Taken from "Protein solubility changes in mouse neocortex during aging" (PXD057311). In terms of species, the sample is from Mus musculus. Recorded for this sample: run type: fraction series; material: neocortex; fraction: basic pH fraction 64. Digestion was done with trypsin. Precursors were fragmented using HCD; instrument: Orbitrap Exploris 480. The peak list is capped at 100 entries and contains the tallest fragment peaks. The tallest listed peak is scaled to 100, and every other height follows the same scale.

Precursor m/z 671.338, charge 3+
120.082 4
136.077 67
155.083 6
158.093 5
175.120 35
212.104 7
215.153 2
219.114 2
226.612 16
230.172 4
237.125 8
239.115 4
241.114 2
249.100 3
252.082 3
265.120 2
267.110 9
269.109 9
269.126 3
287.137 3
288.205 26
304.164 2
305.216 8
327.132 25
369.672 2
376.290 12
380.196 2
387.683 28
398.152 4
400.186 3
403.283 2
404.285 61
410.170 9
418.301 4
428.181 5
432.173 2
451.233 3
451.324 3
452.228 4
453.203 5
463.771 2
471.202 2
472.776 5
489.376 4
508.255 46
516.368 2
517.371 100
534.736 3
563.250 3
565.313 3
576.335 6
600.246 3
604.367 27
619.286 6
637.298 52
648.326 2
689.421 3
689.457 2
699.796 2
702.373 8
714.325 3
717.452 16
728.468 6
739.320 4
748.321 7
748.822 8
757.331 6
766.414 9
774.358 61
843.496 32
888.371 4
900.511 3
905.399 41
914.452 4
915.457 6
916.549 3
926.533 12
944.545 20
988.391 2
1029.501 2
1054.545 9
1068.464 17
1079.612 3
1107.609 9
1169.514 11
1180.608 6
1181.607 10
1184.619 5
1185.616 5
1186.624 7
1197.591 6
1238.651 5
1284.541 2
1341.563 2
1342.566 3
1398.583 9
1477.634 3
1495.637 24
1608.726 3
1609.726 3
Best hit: (+304.21)-VLPGGDTYMHEGFER (secure, 99%)
Mods: a TMTpro tag on the N-terminus; Chemical formula: C83[13C]7H135N21[15N]2O27S; Monoisotopic mass: 2010.9794 Da; Share of listed intensity explained: 78%; Taxon: Mus musculus; Precursor neutral mass: 2010.992 Da
Ion assignments: 517.371 is b2; 136.077 is Imm-Y; 404.285 is b1; 774.358 is y6; 637.298 is y5; 508.255 is y4; 905.399 is y7; 175.120 is y1; 843.496 is b6; 387.683 is y6^2+; 327.132 is internal PGGD; 1495.637 is y13; 944.545 is b7; 1068.464 is y8; 926.533 is b7-H2O; 376.290 is a1; 1169.514 is y9; 1398.583 is y12; 1107.609 is b8; 267.110 is internal HE; 269.109 is internal MH; 748.822 is y13^2+ iso1; 305.216 is intact tag; 237.125 is internal TY-CO; 212.104 is internal PGG; 748.321 is y13^2+; 155.083 is internal PG; 757.331 is y6-NH3; 728.468 is b5; 619.286 is y5-H2O; 1238.651 is b9; 158.093 is y1-NH3; 453.203 is y7^2+; 428.181 is internal PGGDT; 489.376 is a2; 239.115 is internal HE-CO; 888.371 is y7-NH3; 120.082 is Imm-F; 739.320 is y13-H2O^2+; 398.152 is internal MHE; 249.100 is internal HE-H2O; 287.137 is y2-NH3; 451.233 is y3; 1079.612 is a8; 1477.634 is y13-H2O; 534.736 is y8^2+; 1609.726 is y14 iso1; 916.549 is a7; 1608.726 is y14; 1342.566 is y11 iso1; 699.796 is y12^2+; 1284.541 is y10; 1341.563 is y11; 265.120 is internal TY; 432.173 is internal YMH; 241.114 is internal MH-CO; 304.164 is y2; 471.202 is internal HEGF
Likely co-fragmented peptide: (+304.21)-IADLPPANPDHIGGYR, 3+, precursor 670.70. Ions: 452.228 is y4; 565.313 is y5; 604.367 is b3; 702.373 is y6; 717.452 is b4; 914.452 is y8